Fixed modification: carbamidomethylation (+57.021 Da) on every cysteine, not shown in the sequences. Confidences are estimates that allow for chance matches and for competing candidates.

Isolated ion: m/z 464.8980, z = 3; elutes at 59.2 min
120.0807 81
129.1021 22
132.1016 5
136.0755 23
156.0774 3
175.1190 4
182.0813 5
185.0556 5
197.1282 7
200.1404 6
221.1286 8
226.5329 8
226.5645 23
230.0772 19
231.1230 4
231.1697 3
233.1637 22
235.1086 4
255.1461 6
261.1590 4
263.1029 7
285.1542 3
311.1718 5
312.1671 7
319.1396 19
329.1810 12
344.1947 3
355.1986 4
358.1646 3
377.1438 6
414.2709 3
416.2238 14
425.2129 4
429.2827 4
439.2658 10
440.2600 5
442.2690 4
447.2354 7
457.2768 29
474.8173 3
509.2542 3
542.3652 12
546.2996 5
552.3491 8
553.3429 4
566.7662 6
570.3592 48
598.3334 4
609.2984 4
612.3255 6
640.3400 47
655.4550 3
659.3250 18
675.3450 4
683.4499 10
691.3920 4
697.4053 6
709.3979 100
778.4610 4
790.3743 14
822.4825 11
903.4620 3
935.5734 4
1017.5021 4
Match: LFDNLDEVKHY (confidence 99%)
PTMs: none; Formula: C64H93N15O20; Theoretical neutral mass: 1391.6721 Da; Matched intensity: 28%; Bonds covered: 9 of 10; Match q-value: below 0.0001; From protein: TIGR00153 family protein (Ferpe_1754, H9UE64)
Annotated peaks: y1 +Y 182.0813; y2 +H 319.1396; y3 +K 447.2354; y4 +V 546.2996; y5 +E 675.3450; y6 +D 790.3743; y7 +L 903.4620; y8 +N 1017.5021; y8²⁺ 509.2542; y9²⁺ +D 566.7662; b2 +LF 261.1590; a2 233.1637; internal-FDN 377.1438; imm. F 120.0807; imm. Y 136.0755

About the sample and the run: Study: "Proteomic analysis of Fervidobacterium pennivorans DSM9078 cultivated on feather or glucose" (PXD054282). The sample was sourced from Fervidobacterium pennivorans DSM 9078. Recorded for this sample: strain: DSM 9078; genome: CP003260. The protease here was trypsin. The instrument was Orbitrap Exploris 480.